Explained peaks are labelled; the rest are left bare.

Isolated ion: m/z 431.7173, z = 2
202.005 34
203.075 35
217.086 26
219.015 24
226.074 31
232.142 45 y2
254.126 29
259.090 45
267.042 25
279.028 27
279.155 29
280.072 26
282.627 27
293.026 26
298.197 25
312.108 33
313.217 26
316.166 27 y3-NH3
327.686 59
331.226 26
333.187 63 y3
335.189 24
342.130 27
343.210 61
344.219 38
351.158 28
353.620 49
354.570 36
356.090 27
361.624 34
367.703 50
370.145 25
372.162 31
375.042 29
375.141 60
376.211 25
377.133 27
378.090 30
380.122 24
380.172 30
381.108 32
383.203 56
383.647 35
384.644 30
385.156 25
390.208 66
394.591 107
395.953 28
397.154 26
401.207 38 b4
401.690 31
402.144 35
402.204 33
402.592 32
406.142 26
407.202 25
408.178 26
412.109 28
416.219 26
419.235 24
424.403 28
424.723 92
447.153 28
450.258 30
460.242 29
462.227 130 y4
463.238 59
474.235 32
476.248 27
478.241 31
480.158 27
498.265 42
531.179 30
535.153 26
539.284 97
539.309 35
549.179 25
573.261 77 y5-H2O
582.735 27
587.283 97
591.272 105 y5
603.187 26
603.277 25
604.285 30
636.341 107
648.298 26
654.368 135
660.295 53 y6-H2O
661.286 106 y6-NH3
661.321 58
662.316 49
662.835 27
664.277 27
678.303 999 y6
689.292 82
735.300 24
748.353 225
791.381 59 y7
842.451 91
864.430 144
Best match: ALSEETGR
Probability correct: 99%
Other contenders: n/a
Modified residues: none
Chemical formula: C34H59N11O15
Share of listed intensity explained: 31%
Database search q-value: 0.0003
From protein: Bifunctional protein PutA (putA, A0A0H3C5Q1)
Organism: Caulobacter vibrioides
Residues whose order the peaks leave open: G7-R8

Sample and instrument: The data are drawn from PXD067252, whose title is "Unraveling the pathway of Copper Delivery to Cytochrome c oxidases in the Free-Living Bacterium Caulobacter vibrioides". The sample was sourced from Caulobacter vibrioides NA1000. Experimental condition: strain: NA1000; material: whole cells. Protein cleavage by trypsin. Mass spectrometer used: timsTOF Pro.